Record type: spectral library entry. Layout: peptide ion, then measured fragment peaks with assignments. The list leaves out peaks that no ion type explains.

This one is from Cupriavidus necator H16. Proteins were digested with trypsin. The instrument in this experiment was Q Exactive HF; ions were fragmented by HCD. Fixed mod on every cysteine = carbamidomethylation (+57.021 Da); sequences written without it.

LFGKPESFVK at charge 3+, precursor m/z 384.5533
  [84.045,1.5] [immonium E-H2O]
  [84.081,14.4] [immonium K-NH3]
  [86.097,100.0] [immonium L/I]
  [102.056,1.5] [immonium E]
  [120.081,38.2] [immonium F]
  [129.102,81.9] [y1-H2O]
  [130.087,9.6] [y1-NH3]
  [147.113,14.6] [y1]
  [177.102,1.3] [int(FG-CO)]
  [186.124,30.8] [int(GK)]
  [205.098,1.9] [int(FG)]
  [227.103,2.9] [int(PE)]
  [233.165,13.3] [a2]
  [246.181,3.5] [y2]
  [261.160,1.7] [b2]
  [314.134,3.4] [int(PES)]
  [333.192,2.1] [int(FGK)]
  [353.692,8.0] [y6²⁺]
  [393.251,1.7] [y3]
  [417.740,4.9] [y7²⁺]
  [446.251,5.7] [y8²⁺]
  [461.203,6.2] [int(PESF)]
  [480.283,5.6] [y4]
  [519.785,14.7] [y9²⁺]
  [560.271,5.8] [int(PESFV)]
  [609.326,2.8] [y5]
  [688.365,2.3] [y6-H2O]
  [706.377,59.4] [y6]
  [834.469,1.3] [y7]
  [891.496,2.6] [y8]
Confidence: 99%

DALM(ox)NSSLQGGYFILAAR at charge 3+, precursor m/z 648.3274
  [136.076,100.0] [immonium Y]
  [159.077,12.2] [a2]
  [175.119,23.2] [y1]
  [187.071,15.3] [b2]
  [201.124,9.8] [int(SL)]
  [233.165,13.8] [int(FI-CO)]
  [242.150,13.3] [int(LQ)]
  [246.156,12.3] [y2]
  [261.159,9.1] [int(FI)]
  [262.086,10.1] [int(M(ox)N)]
  [300.154,14.9] [b3]
  [317.193,35.8] [y3]
  [430.277,70.7] [y4]
  [447.190,11.5] [b4]
  [543.362,65.4] [y5]
  [690.430,77.1] [y6]
  [717.286,14.8] [b7-H2O]
  [718.276,8.1] [b7-NH3]
  [735.298,9.7] [b7]
  [853.496,19.5] [y7]
  [910.516,24.9] [y8]
  [967.537,91.4] [y9]
  [1078.569,9.6] [y10-NH3]
  [1090.481,7.4] [b11]
  [1095.594,20.4] [y10]
Confidence: 99%

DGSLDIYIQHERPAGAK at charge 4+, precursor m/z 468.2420
  [129.066,8.1] [int(AG)]
  [129.102,11.4] [y1-H2O]
  [130.086,6.7] [y1-NH3]
  [136.076,32.8] [immonium Y]
  [145.061,21.7] [a2]
  [147.113,10.9] [y1]
  [173.056,26.6] [b2]
  [201.124,73.6] [y2-NH3]
  [229.118,22.1] [int(LD)]
  [232.093,6.0] [a3]
  [242.077,9.8] [b3-H2O]
  [249.160,16.4] [int(IY-CO)]
  [260.088,13.7] [b3]
  [277.155,8.6] [int(IY)]
  [316.151,8.0] [int(SLD)]
  [392.181,6.5] [int(DIY)]
  [423.895,10.6] [y11³⁺]
  [433.236,16.2] [y8²⁺]
  [443.262,6.7] [y5]
  [461.591,8.7] [y12³⁺]
  [488.259,15.3] [y9-H2O²⁺]
  [488.754,19.9] [y9-NH3²⁺]
  [497.265,19.1] [y9²⁺]
  [499.932,4.6] [y13³⁺]
  [500.266,5.3] [y13³⁺ M+1]
  [553.807,41.0] [y10²⁺]
  [599.363,5.9] [y6]
  [626.828,6.9] [y11-NH3²⁺]
  [635.339,100.0] [y11²⁺]
  [691.881,19.2] [y12²⁺]
  [728.405,9.8] [y7]
  [740.886,5.1] [y13-NH3²⁺]
  [749.394,42.4] [y13²⁺]
  [865.466,18.2] [y8]
  [993.522,10.6] [y9]
Confidence: 99%